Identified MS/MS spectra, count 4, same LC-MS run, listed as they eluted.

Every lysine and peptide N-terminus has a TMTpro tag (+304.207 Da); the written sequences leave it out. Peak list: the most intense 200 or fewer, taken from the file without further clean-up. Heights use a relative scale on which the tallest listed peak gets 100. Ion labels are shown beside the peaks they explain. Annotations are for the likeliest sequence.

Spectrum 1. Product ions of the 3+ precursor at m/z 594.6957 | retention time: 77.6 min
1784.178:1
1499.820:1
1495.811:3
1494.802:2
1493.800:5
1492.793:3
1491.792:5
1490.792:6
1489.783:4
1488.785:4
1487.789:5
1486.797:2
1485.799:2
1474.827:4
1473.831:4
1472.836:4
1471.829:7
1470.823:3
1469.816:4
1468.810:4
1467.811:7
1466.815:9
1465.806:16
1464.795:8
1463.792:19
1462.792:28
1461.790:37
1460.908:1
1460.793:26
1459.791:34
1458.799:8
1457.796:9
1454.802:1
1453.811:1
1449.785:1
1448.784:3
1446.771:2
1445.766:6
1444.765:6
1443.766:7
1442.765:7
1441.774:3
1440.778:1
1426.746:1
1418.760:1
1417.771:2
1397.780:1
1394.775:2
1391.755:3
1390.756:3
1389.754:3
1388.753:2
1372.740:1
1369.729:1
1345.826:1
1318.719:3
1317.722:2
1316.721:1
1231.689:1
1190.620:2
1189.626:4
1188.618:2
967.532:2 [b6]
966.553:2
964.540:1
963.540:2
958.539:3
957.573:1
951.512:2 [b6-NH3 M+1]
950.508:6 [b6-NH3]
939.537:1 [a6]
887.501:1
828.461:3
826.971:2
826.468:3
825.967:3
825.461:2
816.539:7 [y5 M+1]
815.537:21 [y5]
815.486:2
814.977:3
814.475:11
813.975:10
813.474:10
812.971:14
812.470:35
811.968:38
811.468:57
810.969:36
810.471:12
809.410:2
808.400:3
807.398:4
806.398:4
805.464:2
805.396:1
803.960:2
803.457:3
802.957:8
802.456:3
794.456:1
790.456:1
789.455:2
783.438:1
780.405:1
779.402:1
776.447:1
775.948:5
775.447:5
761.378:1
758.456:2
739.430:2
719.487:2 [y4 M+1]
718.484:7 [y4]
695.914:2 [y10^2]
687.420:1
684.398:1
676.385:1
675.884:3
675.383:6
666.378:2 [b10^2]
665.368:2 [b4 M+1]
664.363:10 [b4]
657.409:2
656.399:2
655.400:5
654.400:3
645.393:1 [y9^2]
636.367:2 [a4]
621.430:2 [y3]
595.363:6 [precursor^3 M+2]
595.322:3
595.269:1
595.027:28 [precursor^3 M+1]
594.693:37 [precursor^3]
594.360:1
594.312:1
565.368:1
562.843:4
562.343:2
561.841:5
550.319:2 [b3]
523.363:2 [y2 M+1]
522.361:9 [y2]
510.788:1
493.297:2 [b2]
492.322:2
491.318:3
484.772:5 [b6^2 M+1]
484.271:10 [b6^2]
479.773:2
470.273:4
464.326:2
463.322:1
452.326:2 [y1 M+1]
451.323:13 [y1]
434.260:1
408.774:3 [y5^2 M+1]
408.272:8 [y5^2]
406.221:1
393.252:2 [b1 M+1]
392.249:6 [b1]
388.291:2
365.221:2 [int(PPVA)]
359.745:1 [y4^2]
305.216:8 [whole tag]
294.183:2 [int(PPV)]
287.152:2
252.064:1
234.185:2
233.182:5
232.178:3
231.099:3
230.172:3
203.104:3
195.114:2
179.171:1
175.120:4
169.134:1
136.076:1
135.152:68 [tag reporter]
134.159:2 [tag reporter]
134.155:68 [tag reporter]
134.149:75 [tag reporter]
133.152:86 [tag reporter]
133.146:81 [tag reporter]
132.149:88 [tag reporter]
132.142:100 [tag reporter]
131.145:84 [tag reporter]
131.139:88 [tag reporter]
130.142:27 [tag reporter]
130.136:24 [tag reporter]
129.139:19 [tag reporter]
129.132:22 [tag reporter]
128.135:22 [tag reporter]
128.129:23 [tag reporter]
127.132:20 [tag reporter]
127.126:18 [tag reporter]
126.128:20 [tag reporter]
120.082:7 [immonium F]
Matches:
  STGNFRPPVAK 0.99
Explained intensity: 61%

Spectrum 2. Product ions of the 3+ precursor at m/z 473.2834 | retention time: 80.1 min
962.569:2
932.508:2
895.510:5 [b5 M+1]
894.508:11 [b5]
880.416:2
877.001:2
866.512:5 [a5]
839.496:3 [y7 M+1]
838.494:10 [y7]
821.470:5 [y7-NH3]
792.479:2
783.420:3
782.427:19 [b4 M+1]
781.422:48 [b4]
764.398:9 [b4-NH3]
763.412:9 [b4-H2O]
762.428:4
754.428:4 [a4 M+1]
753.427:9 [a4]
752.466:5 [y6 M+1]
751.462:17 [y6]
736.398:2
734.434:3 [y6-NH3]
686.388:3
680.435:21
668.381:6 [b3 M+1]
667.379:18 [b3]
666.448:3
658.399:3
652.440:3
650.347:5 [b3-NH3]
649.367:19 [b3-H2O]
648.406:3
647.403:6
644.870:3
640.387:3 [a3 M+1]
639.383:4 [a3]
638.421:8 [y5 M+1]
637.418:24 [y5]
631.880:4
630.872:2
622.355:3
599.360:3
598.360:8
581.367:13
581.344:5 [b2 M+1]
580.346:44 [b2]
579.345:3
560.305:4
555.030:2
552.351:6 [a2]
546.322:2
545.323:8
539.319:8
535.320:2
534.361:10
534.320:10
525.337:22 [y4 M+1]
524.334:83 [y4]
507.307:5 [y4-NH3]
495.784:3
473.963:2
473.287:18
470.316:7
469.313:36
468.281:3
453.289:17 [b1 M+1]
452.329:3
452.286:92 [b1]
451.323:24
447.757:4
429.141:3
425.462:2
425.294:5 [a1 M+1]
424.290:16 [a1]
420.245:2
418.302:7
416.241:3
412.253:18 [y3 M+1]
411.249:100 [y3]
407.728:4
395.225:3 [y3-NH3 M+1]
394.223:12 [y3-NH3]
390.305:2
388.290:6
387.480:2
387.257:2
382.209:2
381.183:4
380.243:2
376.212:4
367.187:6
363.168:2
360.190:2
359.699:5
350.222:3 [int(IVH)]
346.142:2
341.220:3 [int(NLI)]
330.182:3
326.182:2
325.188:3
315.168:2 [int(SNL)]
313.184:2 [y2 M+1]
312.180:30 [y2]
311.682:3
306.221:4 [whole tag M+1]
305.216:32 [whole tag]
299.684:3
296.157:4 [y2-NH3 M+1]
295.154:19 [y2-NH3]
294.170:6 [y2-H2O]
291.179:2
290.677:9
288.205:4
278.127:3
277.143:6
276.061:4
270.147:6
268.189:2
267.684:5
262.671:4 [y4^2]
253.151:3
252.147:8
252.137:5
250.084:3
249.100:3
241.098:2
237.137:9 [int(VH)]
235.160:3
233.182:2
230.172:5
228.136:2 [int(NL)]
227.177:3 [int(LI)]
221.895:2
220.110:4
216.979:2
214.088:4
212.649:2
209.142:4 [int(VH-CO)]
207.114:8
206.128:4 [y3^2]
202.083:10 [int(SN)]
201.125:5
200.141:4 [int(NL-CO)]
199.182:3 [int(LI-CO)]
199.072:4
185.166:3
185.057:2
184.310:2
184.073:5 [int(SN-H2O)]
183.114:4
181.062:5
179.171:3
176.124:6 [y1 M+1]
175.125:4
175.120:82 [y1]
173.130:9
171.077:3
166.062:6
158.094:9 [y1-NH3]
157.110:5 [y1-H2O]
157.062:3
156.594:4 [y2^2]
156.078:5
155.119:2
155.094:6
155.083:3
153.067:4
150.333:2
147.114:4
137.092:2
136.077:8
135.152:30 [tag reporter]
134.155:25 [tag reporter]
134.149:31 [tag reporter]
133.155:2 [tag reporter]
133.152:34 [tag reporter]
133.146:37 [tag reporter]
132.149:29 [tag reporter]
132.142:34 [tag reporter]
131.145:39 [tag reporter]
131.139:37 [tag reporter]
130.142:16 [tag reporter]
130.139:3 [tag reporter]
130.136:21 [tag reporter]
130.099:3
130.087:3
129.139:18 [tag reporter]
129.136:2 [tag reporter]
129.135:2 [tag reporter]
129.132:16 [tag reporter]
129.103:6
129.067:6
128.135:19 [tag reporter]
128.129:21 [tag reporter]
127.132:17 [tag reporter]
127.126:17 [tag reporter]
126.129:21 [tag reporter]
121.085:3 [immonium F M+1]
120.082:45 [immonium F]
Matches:
  FQSNLIVHR 0.99
Explained intensity: 73%

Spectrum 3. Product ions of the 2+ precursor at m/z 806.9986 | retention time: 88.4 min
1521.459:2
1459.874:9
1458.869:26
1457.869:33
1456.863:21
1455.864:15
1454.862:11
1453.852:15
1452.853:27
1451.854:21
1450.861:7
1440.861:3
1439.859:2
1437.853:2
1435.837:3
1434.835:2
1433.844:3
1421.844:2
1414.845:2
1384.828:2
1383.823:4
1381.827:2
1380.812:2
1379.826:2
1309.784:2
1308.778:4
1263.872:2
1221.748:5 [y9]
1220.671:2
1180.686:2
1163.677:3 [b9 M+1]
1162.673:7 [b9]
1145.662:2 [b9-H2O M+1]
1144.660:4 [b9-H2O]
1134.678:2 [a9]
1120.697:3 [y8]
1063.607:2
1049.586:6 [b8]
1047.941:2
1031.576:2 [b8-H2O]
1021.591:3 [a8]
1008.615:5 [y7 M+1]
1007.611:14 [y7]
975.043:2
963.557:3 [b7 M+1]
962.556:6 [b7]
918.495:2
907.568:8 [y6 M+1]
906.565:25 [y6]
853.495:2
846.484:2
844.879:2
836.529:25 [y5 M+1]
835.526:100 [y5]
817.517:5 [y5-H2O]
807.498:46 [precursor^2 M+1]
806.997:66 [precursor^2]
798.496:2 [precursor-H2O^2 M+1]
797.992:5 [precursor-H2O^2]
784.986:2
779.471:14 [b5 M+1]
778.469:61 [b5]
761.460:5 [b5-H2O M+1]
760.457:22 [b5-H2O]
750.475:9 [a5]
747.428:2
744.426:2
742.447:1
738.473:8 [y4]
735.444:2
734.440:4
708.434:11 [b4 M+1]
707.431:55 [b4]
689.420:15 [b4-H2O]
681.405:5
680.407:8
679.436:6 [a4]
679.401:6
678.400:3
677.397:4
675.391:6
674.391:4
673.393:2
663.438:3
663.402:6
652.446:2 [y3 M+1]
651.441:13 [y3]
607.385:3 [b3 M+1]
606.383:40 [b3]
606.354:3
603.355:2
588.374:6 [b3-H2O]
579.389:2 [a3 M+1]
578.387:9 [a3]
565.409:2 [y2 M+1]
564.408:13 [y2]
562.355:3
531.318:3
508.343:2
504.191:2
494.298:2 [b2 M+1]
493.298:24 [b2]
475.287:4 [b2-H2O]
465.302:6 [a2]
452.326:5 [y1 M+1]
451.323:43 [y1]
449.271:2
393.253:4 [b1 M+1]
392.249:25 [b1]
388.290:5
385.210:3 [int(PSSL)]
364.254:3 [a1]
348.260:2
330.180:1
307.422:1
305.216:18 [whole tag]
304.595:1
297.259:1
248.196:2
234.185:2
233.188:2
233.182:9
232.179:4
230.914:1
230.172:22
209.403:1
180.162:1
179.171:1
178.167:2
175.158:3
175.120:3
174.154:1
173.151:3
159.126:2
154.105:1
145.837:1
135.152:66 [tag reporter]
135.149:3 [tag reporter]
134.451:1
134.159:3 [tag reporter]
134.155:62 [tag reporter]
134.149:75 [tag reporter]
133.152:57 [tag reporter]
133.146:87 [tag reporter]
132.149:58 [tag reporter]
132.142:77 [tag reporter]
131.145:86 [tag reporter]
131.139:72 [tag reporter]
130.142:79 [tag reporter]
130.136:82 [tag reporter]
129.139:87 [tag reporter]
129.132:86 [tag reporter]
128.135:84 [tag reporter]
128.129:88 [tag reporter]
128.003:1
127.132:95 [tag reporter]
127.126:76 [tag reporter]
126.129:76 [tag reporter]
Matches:
  STLTAPSSLK 0.99
Explained intensity: 85%

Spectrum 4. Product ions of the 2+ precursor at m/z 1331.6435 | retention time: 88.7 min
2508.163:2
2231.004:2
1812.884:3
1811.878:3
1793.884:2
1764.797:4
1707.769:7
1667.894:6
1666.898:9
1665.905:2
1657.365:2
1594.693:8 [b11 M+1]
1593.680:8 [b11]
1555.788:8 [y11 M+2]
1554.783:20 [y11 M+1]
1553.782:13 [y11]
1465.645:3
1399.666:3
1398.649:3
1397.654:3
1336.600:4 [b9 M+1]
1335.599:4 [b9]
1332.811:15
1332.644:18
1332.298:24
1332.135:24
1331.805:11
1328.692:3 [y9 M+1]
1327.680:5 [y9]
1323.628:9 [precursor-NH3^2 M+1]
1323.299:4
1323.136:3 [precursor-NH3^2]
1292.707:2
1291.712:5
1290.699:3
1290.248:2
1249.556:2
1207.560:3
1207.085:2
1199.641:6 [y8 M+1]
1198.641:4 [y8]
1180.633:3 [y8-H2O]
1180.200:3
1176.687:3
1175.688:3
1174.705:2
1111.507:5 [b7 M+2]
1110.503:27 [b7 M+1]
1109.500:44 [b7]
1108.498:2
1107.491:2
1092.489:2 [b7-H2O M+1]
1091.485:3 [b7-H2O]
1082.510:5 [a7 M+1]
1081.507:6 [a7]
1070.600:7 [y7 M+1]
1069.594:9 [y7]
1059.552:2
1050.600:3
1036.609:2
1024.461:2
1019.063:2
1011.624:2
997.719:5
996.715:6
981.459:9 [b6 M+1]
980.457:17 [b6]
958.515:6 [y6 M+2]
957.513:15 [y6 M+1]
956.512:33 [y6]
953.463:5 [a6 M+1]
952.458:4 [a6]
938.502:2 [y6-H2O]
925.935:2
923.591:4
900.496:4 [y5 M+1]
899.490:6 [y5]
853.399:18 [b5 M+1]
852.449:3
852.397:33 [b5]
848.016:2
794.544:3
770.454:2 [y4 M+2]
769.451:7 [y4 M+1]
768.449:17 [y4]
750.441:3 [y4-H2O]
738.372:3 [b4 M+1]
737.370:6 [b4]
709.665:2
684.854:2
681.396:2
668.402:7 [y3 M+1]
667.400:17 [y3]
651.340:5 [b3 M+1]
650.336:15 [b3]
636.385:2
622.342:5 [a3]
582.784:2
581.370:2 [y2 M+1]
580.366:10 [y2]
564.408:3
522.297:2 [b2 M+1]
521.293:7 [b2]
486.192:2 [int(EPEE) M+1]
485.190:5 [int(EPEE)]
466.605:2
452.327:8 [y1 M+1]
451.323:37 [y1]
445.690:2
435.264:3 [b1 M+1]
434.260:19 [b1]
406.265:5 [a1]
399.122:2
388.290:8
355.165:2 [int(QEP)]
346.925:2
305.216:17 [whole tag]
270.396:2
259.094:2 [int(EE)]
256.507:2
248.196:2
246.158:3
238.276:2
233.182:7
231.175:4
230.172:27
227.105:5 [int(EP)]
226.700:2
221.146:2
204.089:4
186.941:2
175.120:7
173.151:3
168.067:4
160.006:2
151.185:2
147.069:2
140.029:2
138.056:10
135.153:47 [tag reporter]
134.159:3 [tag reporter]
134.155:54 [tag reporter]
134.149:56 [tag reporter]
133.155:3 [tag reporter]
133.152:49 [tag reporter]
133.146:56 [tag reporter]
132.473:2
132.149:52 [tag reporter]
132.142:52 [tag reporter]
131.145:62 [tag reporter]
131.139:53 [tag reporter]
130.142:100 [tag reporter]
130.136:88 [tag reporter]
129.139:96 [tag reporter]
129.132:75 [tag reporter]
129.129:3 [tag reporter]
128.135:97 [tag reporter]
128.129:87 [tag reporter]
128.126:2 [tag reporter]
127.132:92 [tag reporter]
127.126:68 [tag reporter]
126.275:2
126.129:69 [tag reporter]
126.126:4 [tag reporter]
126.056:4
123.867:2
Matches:
  ESESDQEPEEEIGMTSEK 0.99
Explained intensity: 84%

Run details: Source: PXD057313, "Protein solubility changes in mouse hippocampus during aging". The sample was sourced from Mus musculus. Sample details: run type: fraction series; material: hippocampus; fraction: 9. The protease here was trypsin. Spectra from Orbitrap Exploris 480, fragmentation method HCD.